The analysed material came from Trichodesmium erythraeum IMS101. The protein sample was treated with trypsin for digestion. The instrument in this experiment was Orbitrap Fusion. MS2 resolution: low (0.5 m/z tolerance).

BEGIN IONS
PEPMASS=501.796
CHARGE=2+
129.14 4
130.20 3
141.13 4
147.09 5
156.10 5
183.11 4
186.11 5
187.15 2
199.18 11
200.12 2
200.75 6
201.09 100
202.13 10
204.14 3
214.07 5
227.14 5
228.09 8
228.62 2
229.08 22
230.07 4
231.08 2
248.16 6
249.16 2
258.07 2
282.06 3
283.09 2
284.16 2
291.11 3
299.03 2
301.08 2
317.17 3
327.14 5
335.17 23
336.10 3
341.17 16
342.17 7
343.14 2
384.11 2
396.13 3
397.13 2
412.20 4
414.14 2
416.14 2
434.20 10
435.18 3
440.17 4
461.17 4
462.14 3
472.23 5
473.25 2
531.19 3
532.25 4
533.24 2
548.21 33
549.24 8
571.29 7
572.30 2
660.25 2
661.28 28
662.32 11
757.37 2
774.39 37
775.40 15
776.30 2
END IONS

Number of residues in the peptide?
9 residues in total.

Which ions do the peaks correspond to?
y1-18 129.14
y1 147.09
a2 201.09
b2 229.08
y2 248.16
y3-18 317.17
y3 335.17
b3 342.17
y4 434.20
y4 isotope 435.18
y5 548.21
y5 isotope 549.24
y6 661.28
y6 isotope 662.32
y7 774.39
y7 isotope 775.40

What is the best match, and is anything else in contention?
DILINVSTK (0.99)

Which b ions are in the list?
b2 and b3.

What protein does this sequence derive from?
Glycine amidinotransferase (Tery_3130, Q10ZR4), residues 218 to 226.

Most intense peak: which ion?
The peak at m/z 201.09 comes from a2, that is, the first 2 residues (DI), charge 1+, minus CO.